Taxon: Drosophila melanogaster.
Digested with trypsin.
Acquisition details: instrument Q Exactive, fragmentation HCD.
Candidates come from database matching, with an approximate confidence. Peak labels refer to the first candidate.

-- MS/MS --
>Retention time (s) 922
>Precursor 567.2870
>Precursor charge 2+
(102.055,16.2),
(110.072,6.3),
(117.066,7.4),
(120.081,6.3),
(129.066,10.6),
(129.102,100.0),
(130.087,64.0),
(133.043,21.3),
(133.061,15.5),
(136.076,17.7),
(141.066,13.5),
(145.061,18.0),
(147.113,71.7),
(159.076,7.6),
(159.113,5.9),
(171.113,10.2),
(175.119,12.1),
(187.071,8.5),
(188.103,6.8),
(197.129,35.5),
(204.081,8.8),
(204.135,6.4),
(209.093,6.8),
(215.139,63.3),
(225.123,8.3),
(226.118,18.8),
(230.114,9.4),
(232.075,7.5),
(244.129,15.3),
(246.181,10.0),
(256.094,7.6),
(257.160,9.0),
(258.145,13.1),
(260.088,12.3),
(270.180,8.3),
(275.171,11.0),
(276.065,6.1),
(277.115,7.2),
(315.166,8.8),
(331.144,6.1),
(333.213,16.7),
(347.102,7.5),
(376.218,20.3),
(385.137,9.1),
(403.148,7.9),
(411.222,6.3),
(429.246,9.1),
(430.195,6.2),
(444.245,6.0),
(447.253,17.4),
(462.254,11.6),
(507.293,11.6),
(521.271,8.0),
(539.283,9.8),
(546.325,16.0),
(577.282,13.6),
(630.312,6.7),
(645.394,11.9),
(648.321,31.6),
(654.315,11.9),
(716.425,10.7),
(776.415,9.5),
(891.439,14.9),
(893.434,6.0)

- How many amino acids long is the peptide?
  The peptide has 10 residues.

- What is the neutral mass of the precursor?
  Taking the proton mass 1.00728 off the m/z and then multiplying by 2 gives 1132.559 Da.

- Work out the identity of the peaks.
  147.113	y1
246.181	y2
333.213	y3
462.254	y4
577.282	y5
648.321	y6
776.415	y7
891.439	y8
129.102	y1-H2O
130.087	y1-NH3
444.245	y4-H2O
630.312	y6-H2O
225.123	b2-H2O
539.283	b5-H2O
654.315	b6-H2O
102.055	a1
215.139	a2
315.166	internal-DKA
403.148	internal-ADES
430.195	internal-DKAD

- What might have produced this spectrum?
  1. ELDKADESVK (confident)
Probable co-eluting peptide: SGDC(cam)AVVATQK, 2+, precursor 568.27. Ions: b2 145.061, b3 260.088, y2 275.171, y3 376.218, y4 447.253, y5 546.325, y6 645.394, y7 716.425